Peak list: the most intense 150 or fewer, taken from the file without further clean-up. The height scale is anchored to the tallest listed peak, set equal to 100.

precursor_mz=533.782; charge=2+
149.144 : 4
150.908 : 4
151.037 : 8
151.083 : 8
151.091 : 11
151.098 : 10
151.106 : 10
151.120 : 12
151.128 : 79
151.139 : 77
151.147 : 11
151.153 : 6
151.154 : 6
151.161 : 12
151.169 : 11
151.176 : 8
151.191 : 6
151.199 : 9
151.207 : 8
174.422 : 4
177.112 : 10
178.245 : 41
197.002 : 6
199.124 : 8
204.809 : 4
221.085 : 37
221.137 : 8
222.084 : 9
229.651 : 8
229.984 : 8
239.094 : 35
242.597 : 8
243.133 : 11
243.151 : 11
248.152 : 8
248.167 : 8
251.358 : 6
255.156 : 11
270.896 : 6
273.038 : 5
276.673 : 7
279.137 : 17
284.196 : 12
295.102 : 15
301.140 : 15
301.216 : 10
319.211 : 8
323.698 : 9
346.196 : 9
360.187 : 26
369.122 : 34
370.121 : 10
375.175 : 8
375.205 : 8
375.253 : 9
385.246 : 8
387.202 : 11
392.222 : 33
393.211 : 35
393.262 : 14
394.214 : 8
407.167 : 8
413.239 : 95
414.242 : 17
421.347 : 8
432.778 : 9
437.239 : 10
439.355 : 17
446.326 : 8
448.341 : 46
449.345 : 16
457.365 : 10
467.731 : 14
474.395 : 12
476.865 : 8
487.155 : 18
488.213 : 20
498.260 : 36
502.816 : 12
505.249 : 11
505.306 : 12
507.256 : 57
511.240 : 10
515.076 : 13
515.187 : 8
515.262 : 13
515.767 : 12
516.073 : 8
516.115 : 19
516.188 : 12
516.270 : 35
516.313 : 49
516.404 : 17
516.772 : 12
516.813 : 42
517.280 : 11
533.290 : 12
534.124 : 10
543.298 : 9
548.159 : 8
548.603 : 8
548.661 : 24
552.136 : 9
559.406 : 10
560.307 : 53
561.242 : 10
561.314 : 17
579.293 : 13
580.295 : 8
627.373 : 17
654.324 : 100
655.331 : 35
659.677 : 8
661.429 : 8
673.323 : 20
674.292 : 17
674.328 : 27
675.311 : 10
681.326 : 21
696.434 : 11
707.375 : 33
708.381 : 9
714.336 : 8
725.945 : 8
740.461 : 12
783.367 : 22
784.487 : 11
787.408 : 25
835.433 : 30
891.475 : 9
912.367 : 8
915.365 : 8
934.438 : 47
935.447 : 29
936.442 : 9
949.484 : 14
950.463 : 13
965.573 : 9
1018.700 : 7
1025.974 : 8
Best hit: GLLEFFQNV 0.99
Mods: none | Calculated mass: 1065.5495 Da | Intensity explained: 23% | Source protein: Glutamyl-tRNA(Gln) amidotransferase subunit B, mitochondrial (GATB, O75879) | Organism: Homo sapiens | Observed mass: 1065.549 Da | Order not fixed by the main ion series: G1-L3
Interpreted peaks:
y3	360.187
y4	507.256
y5	654.324
y6	783.367
b3	284.196
b4	413.239
b5	560.307
b6	707.375
b7	835.433
b8	949.484
a4	385.246
b4 isotope	414.242
b5 isotope	561.314
y5 isotope	655.331
b6 isotope	708.381

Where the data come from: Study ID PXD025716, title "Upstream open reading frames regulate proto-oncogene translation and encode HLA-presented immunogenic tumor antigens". The biological source of the sample is Homo sapiens. The sample: material: CD34-enriched hematopoietic progenitor cells from mobilized blood; clinical group: benign (no hematological malignancy); extract: HLA class I peptides (W6/32 immunoaffinity); method: nano-LC-MS/MS, Orbitrap Fusion Lumos, CID, positive. A protease was not used on the sample before the peptides were measured. Fragment ions were generated by CID.